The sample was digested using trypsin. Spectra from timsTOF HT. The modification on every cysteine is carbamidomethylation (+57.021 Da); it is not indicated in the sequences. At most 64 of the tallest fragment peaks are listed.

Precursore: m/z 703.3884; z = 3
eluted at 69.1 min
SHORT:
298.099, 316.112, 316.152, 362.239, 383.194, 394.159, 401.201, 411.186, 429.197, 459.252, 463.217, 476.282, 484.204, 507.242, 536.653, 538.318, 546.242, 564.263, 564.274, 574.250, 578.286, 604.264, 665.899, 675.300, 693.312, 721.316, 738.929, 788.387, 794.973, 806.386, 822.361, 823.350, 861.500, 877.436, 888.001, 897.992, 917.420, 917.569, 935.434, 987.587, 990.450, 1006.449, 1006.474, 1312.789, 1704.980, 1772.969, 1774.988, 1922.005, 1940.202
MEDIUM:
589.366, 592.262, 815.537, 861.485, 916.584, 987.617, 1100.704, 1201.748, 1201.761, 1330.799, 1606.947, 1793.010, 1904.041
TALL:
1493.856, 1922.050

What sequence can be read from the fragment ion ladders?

At charge 3+, a precursor m/z of 703.3884 gives a neutral mass of 2107.143 Da.

y ladder, read from the C-terminal end, beginning with water plus a proton (19.018):
y ion 362.239: +343.221 = a gap, not read here
y ion 476.282: +114.043 = N
y ion 589.366: +113.084 = L/I
y ion 815.537: +226.171 = a mass that would fit L/I + L/I
y ion 916.584: +101.047 = T
y ion 987.617: +71.033 = A
y ion 1100.704: +113.087 = L/I
y ion 1201.748: +101.044 = T
y ion 1330.799: +129.051 = E
y ion 1493.856: +163.057 = Y
y ion 1606.947: +113.091 = L/I
y ion 1793.010: +186.063 = a gap (could be W, or A + D, or E + G, in either order)
y ion 1922.050: +129.040 = E
Mass difference, last y ion to MH+: 186.10 = a gap (could be S + V, in either order)

Reading, N- to C-terminus: [186.10]E[186.063]LYETLAT[226.171]LN[343.221] (unresolved stretches are given as masses). Read L as L or I.

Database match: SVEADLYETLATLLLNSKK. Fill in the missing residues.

Gap 186.10 -> SV (186.100)
Gap 186.063 -> AD (186.064)
Gap 226.171 -> LL (226.168)
Gap 343.221 -> SKK (343.222)
The whole peptide comes to 2107.141 Da, against 2107.143 measured.

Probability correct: 99%
Annotated peaks: 316.11 -> EAD internal; 316.15 -> b3; 362.24 -> y3; 394.16 -> YET internal; 429.20 -> EADL internal; 459.25 -> y4-NH3; 463.22 -> ADLY internal; 476.28 -> y4; 484.20 -> b5-H2O; 507.24 -> LYET internal; 589.37 -> y5; 665.90 -> y12 2+; 738.93 -> y13-NH3 2+; 794.97 -> y14-H2O 2+; 815.54 -> y7; 861.49 -> y15 2+; 888.00 -> y16-H2O 2+; 916.58 -> y8; 987.62 -> y9; 990.45 -> b9-H2O; 1100.70 -> y10; 1201.75 -> y11; 1312.79 -> y12-H2O; 1330.80 -> y12; 1493.86 -> y13; 1606.95 -> y14; 1774.99 -> y16-H2O; 1793.01 -> y16; 1904.04 -> y17-H2O; 1922.05 -> y17